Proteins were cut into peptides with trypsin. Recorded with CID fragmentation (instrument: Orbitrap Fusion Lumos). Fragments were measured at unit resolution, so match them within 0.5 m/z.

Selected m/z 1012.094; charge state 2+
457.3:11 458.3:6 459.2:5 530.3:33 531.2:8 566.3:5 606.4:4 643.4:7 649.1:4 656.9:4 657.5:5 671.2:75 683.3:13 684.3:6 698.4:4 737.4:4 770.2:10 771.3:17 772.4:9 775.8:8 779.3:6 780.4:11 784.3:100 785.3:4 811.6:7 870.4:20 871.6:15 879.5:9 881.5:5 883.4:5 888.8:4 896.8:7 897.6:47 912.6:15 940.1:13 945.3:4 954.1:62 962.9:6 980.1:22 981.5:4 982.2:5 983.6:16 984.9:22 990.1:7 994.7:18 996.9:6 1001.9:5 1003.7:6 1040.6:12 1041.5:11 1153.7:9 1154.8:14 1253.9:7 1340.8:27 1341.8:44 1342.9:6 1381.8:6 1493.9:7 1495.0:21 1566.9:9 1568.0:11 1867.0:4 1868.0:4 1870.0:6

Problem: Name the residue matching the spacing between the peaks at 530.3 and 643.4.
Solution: Gap: 113.1 | Match: leucine or isoleucine (L/I) | Residue mass: 113.1

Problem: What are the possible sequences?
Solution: [+229.1629]-NADLQVLK[+229.1629]PEPELV (99%)

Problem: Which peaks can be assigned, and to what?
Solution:
457.3: y4
683.3: y6
1040.6: y7
1153.7: y8
1493.9: y11
530.3: b3
643.4: b4
771.3: b5
870.4: b6
983.6: b7
1340.8: b8
671.2: b8^2+
1566.9: b10
784.3: b10^2+
531.2: b3 isotope
684.3: y6 isotope
772.4: b5 isotope

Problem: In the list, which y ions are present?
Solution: y4, y6, y7, y8 and y11.

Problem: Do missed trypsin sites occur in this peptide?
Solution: No missed cleavages.

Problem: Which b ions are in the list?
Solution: b3, b4, b5, b6, b7, b8 and b10.